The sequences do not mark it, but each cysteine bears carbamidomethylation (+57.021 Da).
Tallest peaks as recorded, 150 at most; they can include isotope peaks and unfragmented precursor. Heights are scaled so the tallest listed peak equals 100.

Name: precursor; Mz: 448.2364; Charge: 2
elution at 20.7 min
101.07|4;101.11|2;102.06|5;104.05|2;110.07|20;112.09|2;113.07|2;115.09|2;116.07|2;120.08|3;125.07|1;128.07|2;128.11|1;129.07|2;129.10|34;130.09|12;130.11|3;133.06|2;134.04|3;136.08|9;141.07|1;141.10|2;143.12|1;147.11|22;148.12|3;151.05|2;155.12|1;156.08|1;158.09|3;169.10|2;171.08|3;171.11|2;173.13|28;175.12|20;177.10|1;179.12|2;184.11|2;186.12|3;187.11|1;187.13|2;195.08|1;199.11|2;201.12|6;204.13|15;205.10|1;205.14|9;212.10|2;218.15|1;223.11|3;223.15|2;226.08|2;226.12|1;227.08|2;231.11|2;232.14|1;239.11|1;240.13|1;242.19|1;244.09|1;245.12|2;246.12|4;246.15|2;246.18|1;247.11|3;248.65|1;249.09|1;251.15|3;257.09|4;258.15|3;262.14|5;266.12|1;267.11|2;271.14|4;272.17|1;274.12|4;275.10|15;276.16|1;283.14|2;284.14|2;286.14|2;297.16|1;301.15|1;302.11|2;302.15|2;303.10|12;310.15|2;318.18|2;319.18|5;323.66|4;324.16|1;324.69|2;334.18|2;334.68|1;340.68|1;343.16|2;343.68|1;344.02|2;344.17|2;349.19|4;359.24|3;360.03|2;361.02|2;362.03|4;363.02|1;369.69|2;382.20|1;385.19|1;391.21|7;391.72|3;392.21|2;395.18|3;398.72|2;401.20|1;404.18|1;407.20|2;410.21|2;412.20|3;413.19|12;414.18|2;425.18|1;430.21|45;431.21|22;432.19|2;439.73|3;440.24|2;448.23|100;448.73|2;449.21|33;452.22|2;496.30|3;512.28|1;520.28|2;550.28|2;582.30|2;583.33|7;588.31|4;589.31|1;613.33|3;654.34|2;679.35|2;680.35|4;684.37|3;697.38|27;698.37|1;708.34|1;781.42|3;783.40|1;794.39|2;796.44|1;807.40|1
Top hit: NPATHLKD - very low
Fragment annotation:
- immonium H, 110.07
- y7^2, 391.21
- y2, 262.14
- y1, 134.04
- y5, 613.33
- y7^2 iso1, 391.72
- y6, 684.37
- precursor-17^2, 439.73
- y7, 781.42
- b2, 212.10
- immonium K, 101.11
- b3, 283.14
- y6-17^2, 334.18
- a2, 184.11
- y7-18^2, 382.20
- b3-17, 266.12
- b2-17, 195.08
- y6-17^2 iso1, 334.68
- y4, 512.28

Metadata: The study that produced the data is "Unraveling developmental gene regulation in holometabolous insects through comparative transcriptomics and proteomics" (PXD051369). The sample analysed here came from Bombyx mori. Recorded for this sample: material: whole animal; time: pupa, day 3 post-pupation; stage: pupa. Protease: trypsin. The measurements used Orbitrap Exploris 480 as the mass spectrometer and HCD for fragmentation.